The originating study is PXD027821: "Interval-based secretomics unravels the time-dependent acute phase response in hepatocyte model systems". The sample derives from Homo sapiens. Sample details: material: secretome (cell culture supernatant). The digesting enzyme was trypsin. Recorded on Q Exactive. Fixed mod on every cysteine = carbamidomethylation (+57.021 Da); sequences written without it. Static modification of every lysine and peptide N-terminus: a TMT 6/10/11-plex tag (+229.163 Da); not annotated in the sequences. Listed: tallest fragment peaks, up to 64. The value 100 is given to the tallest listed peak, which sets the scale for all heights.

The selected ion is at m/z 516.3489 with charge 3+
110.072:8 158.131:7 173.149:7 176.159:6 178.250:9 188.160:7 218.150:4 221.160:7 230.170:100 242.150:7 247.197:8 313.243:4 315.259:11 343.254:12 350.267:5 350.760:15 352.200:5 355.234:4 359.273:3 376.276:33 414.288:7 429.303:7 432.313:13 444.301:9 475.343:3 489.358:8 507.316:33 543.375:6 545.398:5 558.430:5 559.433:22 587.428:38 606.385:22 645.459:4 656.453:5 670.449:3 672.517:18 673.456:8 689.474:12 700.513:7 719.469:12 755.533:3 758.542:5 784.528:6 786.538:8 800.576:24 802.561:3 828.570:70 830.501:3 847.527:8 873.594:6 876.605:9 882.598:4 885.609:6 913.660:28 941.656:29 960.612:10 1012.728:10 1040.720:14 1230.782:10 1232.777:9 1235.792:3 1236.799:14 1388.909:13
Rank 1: KIQLVMK
How sure: 0.99
Modified residues: only the fixed ones | Intensity explained: 63% | Cleavages seen: 6 of 6 | Source protein: Heat shock 70 kDa protein 4L (HSPA4L, O95757) | Location: 708-714 | Taxon: Homo sapiens | Residues whose order the peaks leave open: none
Interpreted peaks:
230.170  whole tag
242.150  internal-IQ
350.760  b2++
355.234  internal-IQL
376.276  y1+
507.316  y2+
559.433  a1+
587.428  b1+
606.385  y3+
672.517  a2+
700.513  b2+
719.469  y4+
800.576  a3+
828.570  b3+
830.501  y5-NH3+
847.527  y5+
913.660  a4+
941.656  b4+
960.612  y6+
1012.728  a5+
1040.720  b5+